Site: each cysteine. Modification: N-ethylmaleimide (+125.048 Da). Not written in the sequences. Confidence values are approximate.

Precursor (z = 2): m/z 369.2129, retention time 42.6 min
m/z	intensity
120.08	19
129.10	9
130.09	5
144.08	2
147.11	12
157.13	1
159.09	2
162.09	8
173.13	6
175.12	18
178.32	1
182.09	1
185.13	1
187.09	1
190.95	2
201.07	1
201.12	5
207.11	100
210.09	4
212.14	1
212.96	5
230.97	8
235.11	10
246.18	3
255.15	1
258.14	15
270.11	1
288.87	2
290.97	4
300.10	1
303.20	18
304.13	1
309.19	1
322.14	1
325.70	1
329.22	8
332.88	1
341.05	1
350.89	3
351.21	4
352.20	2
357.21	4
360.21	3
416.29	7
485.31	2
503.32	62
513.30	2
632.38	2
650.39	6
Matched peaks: 147.11 (y1); 246.18 (y2); 303.20 (y3); 416.29 (y4); 503.32 (y5); 650.39 (y6); 325.70 (y6^2+); 235.11 (b2); 322.14 (b3); 129.10 (y1-18); 130.09 (y1-17); 485.31 (y5-18); 632.38 (y6-18); 304.13 (b3-18); 207.11 (a2); 360.21 (precursor-18^2+); 173.13 (internal-SI-28); 201.12 (internal-SI); 258.14 (internal-SIG); 357.21 (internal-SIGV); 120.08 (imm F)
Rank 1: SFSIGVK (confident, 99%)
Modified residues: none | Precursor error: -0.9 ppm | Matched intensity: 77% | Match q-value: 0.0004 | Measured neutral mass: 736.411 Da | Order not shown by the fragments: none

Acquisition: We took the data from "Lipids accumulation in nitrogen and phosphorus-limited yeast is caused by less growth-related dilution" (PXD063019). Species listed for the study: Yarrowia lipolytica and Rhodotorula toruloides. Sample conditions: strain: IFO0880; material: cells; method: label-free data-dependent acquisition, Orbitrap Fusion Lumos. Protein digestion was performed with trypsin. These are HCD spectra.